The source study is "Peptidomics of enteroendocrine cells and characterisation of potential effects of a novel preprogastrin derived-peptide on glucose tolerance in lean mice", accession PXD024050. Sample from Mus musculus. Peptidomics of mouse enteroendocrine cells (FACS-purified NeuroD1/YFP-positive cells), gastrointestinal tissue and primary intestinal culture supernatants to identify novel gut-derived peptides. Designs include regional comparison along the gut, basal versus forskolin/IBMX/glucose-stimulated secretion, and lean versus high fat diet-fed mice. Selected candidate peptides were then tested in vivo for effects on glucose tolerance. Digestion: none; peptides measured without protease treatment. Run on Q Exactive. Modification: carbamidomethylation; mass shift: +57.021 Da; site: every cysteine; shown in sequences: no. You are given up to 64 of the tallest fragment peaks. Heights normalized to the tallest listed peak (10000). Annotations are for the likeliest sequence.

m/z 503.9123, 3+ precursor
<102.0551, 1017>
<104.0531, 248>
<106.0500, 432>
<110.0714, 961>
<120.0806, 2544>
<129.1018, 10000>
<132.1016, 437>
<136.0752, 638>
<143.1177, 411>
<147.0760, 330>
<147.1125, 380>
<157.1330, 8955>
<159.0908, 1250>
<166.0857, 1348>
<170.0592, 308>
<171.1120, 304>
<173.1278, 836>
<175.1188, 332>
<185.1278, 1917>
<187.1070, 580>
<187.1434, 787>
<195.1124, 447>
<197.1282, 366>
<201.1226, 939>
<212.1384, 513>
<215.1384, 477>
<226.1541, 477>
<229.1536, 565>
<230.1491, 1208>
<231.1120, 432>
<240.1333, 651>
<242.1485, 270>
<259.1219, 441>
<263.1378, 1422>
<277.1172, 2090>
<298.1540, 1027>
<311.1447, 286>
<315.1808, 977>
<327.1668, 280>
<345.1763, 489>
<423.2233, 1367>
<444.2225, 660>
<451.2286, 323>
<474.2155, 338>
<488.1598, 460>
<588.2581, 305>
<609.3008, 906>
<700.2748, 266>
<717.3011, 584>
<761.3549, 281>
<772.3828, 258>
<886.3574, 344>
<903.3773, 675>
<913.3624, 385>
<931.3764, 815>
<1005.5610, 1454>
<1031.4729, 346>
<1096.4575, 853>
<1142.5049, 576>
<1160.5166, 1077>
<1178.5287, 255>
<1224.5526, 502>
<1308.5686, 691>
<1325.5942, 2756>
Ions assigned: a2 (157.13) | y10 (1325.59) | immonium F (120.08) | y2-H2O (277.12) | b2 (185.13) | y3 (423.22) | y1 (166.09) | immonium W (159.09) | immonium E (102.06) | y4 (609.30) | y8 (1096.46) | y10-NH3 (1308.57) | int. EWK (444.22) | y9 (1224.55) | int. TKD (345.18) | int. DENE (488.16) | int. TKDE (474.22) | int. TKD-H2O (327.17) | b7 (772.38)
Proposed sequence: AITKDENEWKEF
How sure: confident, 99%
PTMs: none; Cleavages seen: 7 of 11; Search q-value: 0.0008; From protein: Protein CDV3 (Cdv3, Q4VAA2); Species: Mus musculus; Order taken from the database: A1-I2, D5-N7, K10-E11